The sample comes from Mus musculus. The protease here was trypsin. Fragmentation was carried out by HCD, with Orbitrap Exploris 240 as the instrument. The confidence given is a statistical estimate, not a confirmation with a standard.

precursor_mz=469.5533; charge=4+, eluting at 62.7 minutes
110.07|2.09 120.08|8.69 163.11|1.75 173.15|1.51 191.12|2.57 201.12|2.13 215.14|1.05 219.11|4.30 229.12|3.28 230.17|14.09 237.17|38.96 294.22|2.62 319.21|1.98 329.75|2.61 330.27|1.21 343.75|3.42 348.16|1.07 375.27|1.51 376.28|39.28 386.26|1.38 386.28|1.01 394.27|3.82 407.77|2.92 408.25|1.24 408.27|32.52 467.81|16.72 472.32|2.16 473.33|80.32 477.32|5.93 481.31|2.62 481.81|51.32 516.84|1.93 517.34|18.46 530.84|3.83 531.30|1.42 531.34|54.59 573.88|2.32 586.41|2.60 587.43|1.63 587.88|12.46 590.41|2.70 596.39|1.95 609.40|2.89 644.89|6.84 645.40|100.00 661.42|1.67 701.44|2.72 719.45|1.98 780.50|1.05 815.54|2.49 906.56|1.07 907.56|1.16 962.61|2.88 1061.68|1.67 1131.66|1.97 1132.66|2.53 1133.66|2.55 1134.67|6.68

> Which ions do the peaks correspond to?
376.28 [y1 +K(tmt)], 473.33 [y2 +P], 237.17 [y2²⁺], 586.41 [y3 +L], 701.44 [y4 +D], 644.89 [y9²⁺], 587.43 [b1 +(tmt)-K(tmt)], 294.22 [b1²⁺], 343.75 [b2²⁺ +V], 815.54 [b3 +E], 408.27 [b3²⁺], 962.61 [b4 +F], 481.81 [b4²⁺], 1061.68 [b5 +V], 531.34 [b5²⁺], 587.88 [b6²⁺ +L], 645.40 [b7²⁺ +D], 201.12 [internal-VE-CO], 229.12 [internal-VE], 120.08 [immonium F], 230.17 [tag ion]

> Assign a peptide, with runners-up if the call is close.
(tmt)-K(tmt)VEFVLDLPK(tmt)
Conf.: confident

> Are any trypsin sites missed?
1 in total, after K1.

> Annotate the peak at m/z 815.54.
m/z: 815.54 | Ion: b3 | Description: the first 3 residues (KVE), charge 1+

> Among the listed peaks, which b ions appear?
b1, b2, b3, b4, b5, b6 and b7.